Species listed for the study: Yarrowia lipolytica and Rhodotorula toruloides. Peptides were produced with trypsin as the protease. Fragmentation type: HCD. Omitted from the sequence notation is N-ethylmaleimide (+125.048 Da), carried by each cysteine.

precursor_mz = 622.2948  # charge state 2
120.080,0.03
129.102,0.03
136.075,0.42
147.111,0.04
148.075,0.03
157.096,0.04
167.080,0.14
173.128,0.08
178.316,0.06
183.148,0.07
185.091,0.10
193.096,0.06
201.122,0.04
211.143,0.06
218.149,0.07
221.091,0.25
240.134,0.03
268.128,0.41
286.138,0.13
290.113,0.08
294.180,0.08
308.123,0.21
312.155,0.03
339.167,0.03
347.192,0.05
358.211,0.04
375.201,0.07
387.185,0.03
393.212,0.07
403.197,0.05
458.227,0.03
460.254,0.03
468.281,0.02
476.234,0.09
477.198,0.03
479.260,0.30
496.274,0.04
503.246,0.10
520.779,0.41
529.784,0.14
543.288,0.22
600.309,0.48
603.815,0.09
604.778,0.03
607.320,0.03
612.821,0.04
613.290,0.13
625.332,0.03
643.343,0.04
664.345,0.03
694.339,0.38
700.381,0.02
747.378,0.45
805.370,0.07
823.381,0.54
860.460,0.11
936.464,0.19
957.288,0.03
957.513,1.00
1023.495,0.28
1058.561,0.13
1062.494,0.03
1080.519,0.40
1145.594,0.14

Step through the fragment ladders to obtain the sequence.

Precursor neutral mass is 1242.575 Da (m/z 622.2948, charge state 2+).

y series, read from the C-terminus, starting from water plus a proton (19.018):
y1 147.111: +128.093 = K
y2 218.149: +71.038 = A
y3 347.192: +129.043 = E
y4 476.234: +129.042 = E
y6 694.339: +218.105 = a mass that would fit A + F
y7 823.381: +129.042 = E
y8 936.464: +113.083 = L/I
y9 1023.495: +87.031 = S
y10 1080.519: +57.024 = G
From the end of the y ladder to the whole peptide (MH+): 163.06 = Y

From the N-terminus, the b series, with one proton (1.007) as its origin:
b2 221.091: +220.084 = a mass that would fit G + Y
b3 308.123: +87.032 = S

That gives YGSLE[gap 218.105]EEAK; these steps do not settle the rest. Any L could be I.

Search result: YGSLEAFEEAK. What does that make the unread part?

218.105 = AF (calculated 218.106)
Its calculated mass is 1242.577 Da, and the precursor gives 1242.575.

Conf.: very strong, 99%
Assignments: 120.08 (F immonium), 129.10 (y(1)-H2O+), 136.08 (Y immonium), 147.11 (y(1)+), 193.10 (a(2)+), 201.12 (y(2)-NH3+), 218.15 (y(2)+), 221.09 (b(2)+), 290.11 (b(3)-H2O+), 308.12 (b(3)+), 312.16 (y(5)++), 347.19 (y(3)+), 387.19 (internal GSLE), 403.20 (b(4)-H2O+), 458.23 (y(4)-H2O+), 476.23 (y(4)+), 477.20 (internal EAFE), 503.25 (y(9)-H2O++), 613.29 (prec-H2O++), 694.34 (y(6)+), 805.37 (y(7)-H2O+), 823.38 (y(7)+), 936.46 (y(8)+), 1023.50 (y(9)+), 1080.52 (y(10)+)